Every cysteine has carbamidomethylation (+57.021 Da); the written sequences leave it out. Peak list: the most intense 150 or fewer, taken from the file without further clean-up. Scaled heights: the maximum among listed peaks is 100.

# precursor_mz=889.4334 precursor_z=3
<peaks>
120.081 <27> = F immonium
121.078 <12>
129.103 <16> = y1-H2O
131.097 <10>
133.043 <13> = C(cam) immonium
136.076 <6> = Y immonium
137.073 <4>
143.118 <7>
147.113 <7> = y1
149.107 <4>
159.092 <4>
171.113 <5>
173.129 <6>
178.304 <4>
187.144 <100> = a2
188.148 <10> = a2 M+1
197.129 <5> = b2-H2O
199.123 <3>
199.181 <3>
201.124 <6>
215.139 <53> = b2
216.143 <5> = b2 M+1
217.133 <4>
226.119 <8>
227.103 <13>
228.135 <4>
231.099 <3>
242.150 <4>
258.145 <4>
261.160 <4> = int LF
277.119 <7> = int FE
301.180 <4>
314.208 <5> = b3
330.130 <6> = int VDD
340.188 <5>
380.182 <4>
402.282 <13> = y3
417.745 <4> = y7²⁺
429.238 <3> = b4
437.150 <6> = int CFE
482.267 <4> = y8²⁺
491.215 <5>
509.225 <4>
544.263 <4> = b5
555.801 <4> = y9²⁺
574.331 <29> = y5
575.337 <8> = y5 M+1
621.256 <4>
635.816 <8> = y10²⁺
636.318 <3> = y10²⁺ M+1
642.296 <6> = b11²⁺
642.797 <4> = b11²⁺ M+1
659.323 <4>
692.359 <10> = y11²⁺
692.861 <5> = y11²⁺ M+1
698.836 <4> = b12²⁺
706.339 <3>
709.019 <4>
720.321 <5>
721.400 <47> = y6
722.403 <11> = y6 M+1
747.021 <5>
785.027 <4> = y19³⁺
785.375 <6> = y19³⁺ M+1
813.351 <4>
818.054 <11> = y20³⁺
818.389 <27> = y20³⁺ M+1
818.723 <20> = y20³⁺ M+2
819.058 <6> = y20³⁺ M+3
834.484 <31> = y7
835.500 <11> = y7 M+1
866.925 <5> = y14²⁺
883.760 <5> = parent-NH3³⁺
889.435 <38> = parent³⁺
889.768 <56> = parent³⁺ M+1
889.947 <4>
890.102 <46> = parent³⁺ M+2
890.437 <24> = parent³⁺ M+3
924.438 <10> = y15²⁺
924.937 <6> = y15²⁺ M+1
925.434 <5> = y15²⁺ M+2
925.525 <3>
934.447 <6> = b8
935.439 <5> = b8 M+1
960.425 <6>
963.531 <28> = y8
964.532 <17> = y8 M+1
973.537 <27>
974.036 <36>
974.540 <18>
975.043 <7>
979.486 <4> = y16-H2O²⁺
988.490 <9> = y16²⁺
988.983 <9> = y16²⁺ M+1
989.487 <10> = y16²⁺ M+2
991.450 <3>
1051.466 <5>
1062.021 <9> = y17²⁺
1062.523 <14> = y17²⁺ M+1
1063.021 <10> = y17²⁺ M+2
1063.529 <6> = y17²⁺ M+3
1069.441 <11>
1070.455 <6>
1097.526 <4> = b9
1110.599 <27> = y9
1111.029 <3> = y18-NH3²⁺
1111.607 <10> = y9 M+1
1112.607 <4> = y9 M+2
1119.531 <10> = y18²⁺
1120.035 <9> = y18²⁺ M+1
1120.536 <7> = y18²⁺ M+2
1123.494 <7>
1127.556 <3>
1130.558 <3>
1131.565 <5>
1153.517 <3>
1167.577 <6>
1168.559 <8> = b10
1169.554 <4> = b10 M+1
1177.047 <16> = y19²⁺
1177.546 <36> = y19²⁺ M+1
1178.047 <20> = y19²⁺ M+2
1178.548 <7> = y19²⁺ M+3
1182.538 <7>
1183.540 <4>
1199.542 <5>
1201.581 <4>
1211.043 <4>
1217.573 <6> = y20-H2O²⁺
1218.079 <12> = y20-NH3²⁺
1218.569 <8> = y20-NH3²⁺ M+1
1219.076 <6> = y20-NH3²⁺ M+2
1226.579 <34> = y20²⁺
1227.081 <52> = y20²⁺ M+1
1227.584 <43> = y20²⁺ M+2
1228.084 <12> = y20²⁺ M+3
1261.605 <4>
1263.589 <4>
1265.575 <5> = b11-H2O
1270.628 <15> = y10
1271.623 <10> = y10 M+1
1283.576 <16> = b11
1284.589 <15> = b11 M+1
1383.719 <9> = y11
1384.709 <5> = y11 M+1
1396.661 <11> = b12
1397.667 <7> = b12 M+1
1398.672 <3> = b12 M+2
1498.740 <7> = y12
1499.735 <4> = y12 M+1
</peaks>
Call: TIVDDFKDYADLCFELFGDRVK
Certainty: 99%
Alternatives: none in contention
Chemical formula: C121H180N28O38S
Calculated mass: 2665.2734 Da
Precursor mass error: +1.9 ppm
Cleavages seen: 18 of 21

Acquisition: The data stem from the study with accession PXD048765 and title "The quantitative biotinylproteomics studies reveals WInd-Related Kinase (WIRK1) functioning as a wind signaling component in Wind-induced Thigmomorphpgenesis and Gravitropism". The sample originates from Arabidopsis thaliana. Conditions of this sample: material: aerial parts; treatment: wind 4 m/s for 5 min; genotype: MKK1-TurboID transgenic. Source instrument: Orbitrap Fusion Lumos.